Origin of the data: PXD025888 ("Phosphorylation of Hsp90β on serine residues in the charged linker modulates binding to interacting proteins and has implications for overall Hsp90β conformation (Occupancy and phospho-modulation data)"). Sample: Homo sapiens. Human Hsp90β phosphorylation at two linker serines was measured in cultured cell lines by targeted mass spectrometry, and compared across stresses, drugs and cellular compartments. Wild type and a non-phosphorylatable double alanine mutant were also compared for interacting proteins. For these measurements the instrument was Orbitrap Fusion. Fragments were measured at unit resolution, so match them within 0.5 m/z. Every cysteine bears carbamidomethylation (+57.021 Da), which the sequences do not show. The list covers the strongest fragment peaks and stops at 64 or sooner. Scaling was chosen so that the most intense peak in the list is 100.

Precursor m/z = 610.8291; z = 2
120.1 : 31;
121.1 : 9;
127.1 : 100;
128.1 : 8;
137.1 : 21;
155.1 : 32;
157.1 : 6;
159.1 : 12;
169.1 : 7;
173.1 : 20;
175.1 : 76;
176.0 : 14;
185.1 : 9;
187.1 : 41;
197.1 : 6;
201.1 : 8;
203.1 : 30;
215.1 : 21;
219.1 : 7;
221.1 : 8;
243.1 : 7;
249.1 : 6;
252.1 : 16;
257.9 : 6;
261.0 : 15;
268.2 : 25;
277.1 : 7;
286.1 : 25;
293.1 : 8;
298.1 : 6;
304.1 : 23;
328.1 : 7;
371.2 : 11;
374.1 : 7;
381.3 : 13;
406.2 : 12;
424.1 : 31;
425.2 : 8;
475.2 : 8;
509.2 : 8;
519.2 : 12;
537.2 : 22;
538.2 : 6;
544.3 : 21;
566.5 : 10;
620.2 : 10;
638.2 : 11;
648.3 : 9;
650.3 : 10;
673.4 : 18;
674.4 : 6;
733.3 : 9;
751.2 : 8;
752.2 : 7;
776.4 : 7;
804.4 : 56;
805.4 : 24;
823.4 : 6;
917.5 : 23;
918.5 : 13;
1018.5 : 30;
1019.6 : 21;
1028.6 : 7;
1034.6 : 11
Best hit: AMTLMEYLIK[Label:13C(6)15N(2)]
Reliability: 99%
Alternatives: none close
Chemical formula: C49[13C]6H93N9[15N]2O15S2; Mass error: +0.0 ppm; Backbone bonds with an ion: 8 of 9; From protein: Epsin-1 (EPN1, Q9Y6I3); Residues: 77-86; Taxon: Homo sapiens
Annotation: 137.1 y1-H2O; 155.1 y1; 175.1 a2; 185.1 b2-H2O; 203.1 b2; 268.2 y2; 286.1 b3-H2O; 304.1 b3; 328.1 y5-H2O++; 381.3 y3; 544.3 y4; 673.4 y5; 674.4 y5 isotope; 804.4 y6; 805.4 y6 isotope; 917.5 y7; 918.5 y7 isotope; 1018.5 y8; 1019.6 y8 isotope